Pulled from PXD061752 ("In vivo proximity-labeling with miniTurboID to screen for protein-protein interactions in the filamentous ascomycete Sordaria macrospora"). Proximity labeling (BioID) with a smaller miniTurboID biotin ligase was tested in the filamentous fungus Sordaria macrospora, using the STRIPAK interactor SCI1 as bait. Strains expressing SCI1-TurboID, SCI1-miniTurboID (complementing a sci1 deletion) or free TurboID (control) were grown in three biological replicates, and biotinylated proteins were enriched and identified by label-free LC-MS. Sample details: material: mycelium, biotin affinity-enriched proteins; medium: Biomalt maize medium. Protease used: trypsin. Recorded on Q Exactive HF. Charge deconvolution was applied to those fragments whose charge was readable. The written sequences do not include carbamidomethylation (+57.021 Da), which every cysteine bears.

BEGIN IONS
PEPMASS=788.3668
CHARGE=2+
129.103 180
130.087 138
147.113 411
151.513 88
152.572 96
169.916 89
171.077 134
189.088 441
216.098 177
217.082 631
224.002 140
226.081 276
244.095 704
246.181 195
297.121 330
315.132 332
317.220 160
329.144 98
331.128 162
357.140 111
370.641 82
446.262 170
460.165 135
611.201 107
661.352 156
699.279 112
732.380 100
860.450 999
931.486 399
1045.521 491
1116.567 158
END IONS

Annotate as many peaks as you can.
147.113 -> y1 +K | 246.181 -> y2 +V | 317.220 -> y3 +A | 446.262 -> y4 +E | 661.352 -> y6 +SQ | 860.450 -> y9 +AGA | 931.486 -> y10 +A | 1045.521 -> y11 +N | 1116.567 -> y12 +A | 217.082 -> b2 +SE | 331.128 -> b3 +N | 460.165 -> b4 +E | 129.103 -> y1-H2O | 130.087 -> y1-NH3 | 189.088 -> a2 | 216.098 -> internal-SQ | 226.081 -> internal-EN-H2O | 244.095 -> internal-EN | 297.121 -> internal-NEA-H2O | 315.132 -> internal-NEA | 329.144 -> internal-QEA

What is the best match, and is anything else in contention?
SENEANAAGASQEAVK
Estimated confidence: firm

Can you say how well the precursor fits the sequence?
The computed m/z is 788.3659; the error is therefore +1.1 ppm.

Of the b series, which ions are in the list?
b2, b3 and b4.

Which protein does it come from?
Uncharacterized protein (SMACR_08289, A0A8S8ZPF2), residues 589 to 604.

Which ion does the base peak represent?
The ion observed at m/z 860.450 is y9. It represents the last 9 residues (AGASQEAVK), charge 1+.